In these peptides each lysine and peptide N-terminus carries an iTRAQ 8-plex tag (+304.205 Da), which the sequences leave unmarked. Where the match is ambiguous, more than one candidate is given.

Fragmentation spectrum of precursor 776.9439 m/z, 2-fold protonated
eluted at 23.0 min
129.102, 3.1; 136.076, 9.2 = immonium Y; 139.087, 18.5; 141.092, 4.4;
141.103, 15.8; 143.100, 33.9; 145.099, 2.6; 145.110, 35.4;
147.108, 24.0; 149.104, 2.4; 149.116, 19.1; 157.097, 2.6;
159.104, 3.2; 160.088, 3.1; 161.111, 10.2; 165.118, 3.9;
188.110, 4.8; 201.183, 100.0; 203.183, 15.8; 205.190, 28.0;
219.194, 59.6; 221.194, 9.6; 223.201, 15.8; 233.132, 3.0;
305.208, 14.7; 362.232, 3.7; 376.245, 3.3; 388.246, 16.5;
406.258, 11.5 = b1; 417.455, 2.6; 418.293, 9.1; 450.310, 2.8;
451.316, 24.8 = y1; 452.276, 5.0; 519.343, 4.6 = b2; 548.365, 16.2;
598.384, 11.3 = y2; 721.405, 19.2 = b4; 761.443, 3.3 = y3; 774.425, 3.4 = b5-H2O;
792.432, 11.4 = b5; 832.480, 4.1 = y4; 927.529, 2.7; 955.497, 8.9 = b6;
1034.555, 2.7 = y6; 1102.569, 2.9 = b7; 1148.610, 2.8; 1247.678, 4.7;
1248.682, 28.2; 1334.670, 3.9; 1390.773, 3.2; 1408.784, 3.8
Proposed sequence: TLSDAYFK
Estimated probability: 0.99
Chemical formula: C58[13C]14H113N15[15N]2O20 | Calculated monoisotopic mass: 1551.8758 Da | Precursor error: -1.7 ppm | Intensity explained: 18% | Bonds covered: 6 of 7 | From protein: Large ribosomal subunit protein eL6 (A0A3Q1EGD1) | Position in protein: 181-188 | Taxon: Acanthochromis polyacanthus | Neutral mass: 1551.873 Da | Residues the ladder does not order: S3-D4

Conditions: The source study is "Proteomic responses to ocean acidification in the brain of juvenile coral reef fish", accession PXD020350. Biological source: Acanthochromis polyacanthus. Recorded for this sample: material: whole brain; time: juvenile, 5 weeks old; extract: protein, tryptic peptides, SCX fractionated; mixed channels: control and elevated CO2 (short-term, long-term, inter-generational) for sensitive and tolerant parental phenotypes. Digestion protease: trypsin. MS/MS acquired on Q Exactive HF.